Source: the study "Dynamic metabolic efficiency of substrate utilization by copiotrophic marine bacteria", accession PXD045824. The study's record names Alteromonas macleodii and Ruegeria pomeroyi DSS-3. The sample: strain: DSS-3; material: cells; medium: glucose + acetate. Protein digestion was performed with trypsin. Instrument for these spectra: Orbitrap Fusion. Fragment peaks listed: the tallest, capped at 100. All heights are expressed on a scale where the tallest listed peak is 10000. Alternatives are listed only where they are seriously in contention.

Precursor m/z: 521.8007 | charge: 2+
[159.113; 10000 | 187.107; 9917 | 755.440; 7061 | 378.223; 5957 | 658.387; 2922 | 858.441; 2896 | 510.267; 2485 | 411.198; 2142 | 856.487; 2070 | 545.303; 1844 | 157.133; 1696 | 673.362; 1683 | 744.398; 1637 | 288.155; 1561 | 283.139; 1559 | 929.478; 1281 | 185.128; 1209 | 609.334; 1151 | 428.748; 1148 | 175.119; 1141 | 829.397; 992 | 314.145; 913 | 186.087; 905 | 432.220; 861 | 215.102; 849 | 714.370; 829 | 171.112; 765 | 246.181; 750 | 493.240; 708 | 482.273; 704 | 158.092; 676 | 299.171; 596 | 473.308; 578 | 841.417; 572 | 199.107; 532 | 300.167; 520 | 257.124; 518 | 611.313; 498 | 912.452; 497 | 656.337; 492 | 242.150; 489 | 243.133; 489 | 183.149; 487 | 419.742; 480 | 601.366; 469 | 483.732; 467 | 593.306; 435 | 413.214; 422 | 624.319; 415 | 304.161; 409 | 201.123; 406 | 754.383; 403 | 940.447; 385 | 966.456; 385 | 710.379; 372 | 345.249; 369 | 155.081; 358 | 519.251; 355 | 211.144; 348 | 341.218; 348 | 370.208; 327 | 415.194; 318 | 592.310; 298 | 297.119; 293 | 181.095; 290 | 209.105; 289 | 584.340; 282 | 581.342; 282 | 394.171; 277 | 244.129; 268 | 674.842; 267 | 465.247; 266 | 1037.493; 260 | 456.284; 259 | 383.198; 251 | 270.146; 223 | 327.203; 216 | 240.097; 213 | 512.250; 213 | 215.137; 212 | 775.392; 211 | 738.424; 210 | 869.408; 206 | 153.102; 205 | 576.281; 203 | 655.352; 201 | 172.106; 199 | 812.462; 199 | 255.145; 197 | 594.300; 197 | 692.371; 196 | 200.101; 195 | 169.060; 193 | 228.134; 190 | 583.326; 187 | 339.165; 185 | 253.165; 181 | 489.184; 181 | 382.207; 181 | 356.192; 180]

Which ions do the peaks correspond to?
mz,ion
159.113,a2
187.107,b2
755.440,y7
378.223,y7 2+
658.387,y6
510.267,internal PGQQV
411.198,internal PGQQ
856.487,y8
288.155,b3
283.139,internal PGQ
609.334,internal PGQQVV
428.748,y8 2+
314.145,internal GQQ
186.087,internal GQ
171.112,internal TP-CO
246.181,y2
158.092,internal GQ-CO
473.308,y4
199.107,internal TP
257.124,internal QQ
419.742,y8-H2O 2+
601.366,y5
413.214,internal GQQV
201.123,internal VT
345.249,y3
155.081,internal PG
181.095,internal TP-H2O
584.340,y5-NH3
456.284,y4-NH3
270.146,b3-H2O
327.203,internal QVV
228.134,internal QV
356.192,internal QQV

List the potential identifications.
SVTPGQQVVK
Confidence in the match: 0.90
Also possible: none
Looks chimeric with: LANAQLQER, charge 2, m/z 521.78; its peaks: y1 175.119, b2 185.128, b3 299.171, y2 304.161, b4 370.208, y3 432.220, y4 545.303, y5 673.362, y6 744.398, y7 858.441, y8 929.478